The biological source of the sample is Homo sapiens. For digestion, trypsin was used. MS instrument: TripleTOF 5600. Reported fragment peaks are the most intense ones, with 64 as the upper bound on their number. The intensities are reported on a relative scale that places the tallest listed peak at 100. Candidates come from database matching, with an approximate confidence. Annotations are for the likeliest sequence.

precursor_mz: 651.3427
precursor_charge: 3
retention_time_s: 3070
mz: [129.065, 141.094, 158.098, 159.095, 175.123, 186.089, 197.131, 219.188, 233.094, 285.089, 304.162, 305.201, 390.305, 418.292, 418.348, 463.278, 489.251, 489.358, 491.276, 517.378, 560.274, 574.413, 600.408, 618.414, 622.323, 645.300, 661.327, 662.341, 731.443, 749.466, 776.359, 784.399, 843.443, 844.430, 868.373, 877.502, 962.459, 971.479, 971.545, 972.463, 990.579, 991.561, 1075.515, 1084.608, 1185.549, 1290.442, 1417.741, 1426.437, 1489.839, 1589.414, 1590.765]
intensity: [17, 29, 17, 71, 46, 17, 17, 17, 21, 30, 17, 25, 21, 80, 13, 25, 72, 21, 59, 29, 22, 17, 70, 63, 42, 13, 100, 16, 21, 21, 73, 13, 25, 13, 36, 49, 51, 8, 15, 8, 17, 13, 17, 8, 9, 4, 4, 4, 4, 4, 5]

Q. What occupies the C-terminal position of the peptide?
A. R = arginine.

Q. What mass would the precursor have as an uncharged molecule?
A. Take the m/z, subtract 1.00728, multiply what remains by 3, and you get 1951.006 Da.

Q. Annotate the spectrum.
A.
mz,ion
129.065,int(AG)
159.095,Imm-W
186.089,int(GQ)
233.094,int(TM)
304.162,y2
390.305,a1
418.292,b1
489.251,y4
560.274,y5
600.408,b3-H2O
618.414,b3
661.327,y6
731.443,b4-H2O
749.466,b4
776.359,y7
877.502,b5
990.579,b6
1075.515,y9
1185.549,y10-H2O

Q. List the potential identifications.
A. (itraq8)-LVTMQIWDTAGQER (prob. 0.99)

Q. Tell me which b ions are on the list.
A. b1, b3, b4, b5 and b6.

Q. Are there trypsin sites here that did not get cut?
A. It has none.